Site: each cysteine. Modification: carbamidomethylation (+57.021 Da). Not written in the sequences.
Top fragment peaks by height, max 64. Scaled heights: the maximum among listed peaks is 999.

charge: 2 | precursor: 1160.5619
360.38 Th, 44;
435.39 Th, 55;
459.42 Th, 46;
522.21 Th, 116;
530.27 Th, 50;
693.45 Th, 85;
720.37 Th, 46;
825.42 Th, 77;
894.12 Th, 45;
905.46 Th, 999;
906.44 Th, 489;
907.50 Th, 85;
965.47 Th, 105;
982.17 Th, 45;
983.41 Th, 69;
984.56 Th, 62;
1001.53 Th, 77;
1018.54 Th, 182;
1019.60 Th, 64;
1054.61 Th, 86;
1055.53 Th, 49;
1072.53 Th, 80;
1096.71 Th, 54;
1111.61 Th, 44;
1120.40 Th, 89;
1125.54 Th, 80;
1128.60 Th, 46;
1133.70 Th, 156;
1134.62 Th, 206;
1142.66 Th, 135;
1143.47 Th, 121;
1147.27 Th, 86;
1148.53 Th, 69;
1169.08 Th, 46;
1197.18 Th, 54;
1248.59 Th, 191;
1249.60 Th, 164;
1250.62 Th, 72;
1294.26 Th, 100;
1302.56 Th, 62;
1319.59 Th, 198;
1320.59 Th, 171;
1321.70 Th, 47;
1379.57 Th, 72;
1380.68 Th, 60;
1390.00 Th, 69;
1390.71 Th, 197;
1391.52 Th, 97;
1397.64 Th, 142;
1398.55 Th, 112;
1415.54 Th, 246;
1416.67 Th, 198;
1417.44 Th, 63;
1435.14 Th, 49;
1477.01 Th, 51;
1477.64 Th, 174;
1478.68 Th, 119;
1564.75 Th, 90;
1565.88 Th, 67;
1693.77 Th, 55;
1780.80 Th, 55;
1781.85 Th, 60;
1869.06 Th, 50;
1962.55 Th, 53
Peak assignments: 360.38 y3; 435.39 b4-H2O; 459.42 y4; 522.21 b5-H2O; 530.27 y5; 693.45 y6; 825.42 b8-H2O; 905.46 y8; 906.44 y8 isotope; 983.41 b10-H2O; 1018.54 y9; 1019.60 y9 isotope; 1054.61 b11-H2O; 1055.53 b11-H2O isotope; 1072.53 b11; 1133.70 y10; 1248.59 y11; 1249.60 y11 isotope; 1319.59 y12; 1320.59 y12 isotope; 1390.71 y13; 1391.52 y13 isotope; 1397.64 b14-H2O; 1398.55 b14-H2O isotope; 1415.54 b14; 1416.67 b14 isotope; 1477.64 y14; 1478.68 y14 isotope; 1564.75 y15; 1565.88 y15 isotope; 1693.77 y16; 1780.80 y17; 1781.85 y17 isotope
Best candidate: EPLLSSESSAADDIPDYAVVNK
Estimated confidence: confident, 99%
Mods: none; Calculated mass: 2319.1118 Da; Error: -1.1 ppm; Organism: Magallana gigas; Measured neutral mass: 2319.109 Da

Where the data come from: Derived from Magallana gigas. The sample: material: gill mitochondria; extract: phosphoprotein-enriched mitochondrial proteins. Protein digestion was performed with trypsin. The fragment scans are low resolution (about ±0.5 m/z).